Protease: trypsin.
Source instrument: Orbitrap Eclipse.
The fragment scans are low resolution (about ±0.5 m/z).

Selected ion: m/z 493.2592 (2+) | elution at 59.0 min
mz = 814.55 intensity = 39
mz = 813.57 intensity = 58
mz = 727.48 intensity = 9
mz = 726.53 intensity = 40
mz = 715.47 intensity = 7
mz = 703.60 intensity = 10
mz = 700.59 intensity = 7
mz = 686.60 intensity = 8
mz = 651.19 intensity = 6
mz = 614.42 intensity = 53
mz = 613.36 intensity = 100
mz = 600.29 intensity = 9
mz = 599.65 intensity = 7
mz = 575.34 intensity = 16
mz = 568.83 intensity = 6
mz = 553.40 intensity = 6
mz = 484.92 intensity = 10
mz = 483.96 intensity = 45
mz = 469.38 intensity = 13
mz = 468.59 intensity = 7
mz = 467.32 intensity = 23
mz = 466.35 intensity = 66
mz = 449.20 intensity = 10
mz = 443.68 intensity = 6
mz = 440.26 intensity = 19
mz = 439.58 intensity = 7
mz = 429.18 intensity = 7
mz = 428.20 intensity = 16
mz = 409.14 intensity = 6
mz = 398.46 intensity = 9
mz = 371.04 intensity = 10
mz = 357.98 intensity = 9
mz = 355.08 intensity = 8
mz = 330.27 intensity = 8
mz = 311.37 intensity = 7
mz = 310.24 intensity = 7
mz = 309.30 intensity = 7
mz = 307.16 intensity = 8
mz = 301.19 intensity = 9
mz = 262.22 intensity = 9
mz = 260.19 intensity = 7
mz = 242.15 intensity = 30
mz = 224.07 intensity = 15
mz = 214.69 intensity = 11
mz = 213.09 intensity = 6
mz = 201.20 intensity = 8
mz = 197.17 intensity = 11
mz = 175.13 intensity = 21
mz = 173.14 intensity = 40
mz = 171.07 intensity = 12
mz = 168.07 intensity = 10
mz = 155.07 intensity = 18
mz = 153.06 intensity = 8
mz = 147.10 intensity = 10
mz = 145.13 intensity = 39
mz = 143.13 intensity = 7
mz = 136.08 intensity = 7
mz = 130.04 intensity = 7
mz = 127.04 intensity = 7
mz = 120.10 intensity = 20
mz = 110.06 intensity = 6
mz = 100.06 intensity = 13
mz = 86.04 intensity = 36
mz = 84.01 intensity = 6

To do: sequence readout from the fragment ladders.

The precursor ion at m/z 493.2592 carries charge 2+, so its neutral mass is 984.504 Da.

y series from the C-terminal end, starting value H2O + H+ (19.018):
y1 175.13: +156.11 = R
y2 262.22: +87.09 = S
y3 409.14: +146.92 = F
y4 466.35: +57.21 = G
y5 613.36: +147.01 = F
y6 726.53: +113.17 = L/I
y7 813.57: +87.04 = S
MH+ - last y ion: 171.94 = tentatively A + T, or D + G, order unknown

b series, reading in from the N-terminus, initial value a proton (1.007):
b2 173.14: +172.13 = tentatively A + T, or D + G, order unknown
b3 260.19: +87.05 = S

Partial sequence: {172.13}SLFGFSR. Mass does not tell L from I, so L stands for either.

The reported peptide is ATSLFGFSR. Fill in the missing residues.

172.13 Da is AT, whose residues add up to 172.085.
Its calculated mass is 984.503 Da, and the precursor gives 984.504.

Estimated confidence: 99%
Peak labels:
immonium L/I	86.04
immonium F	120.10
a2	145.13
b2-H2O	155.07
b2	173.14
y1	175.13
b3-H2O	242.15
b3	260.19
y2	262.22
y5 2+	307.16
y3	409.14
y4	466.35
y4 13C	467.32
p-H2O 2+	483.96
y5	613.36
y5 13C	614.42
y6	726.53
y6 13C	727.48
y7	813.57
y7 13C	814.55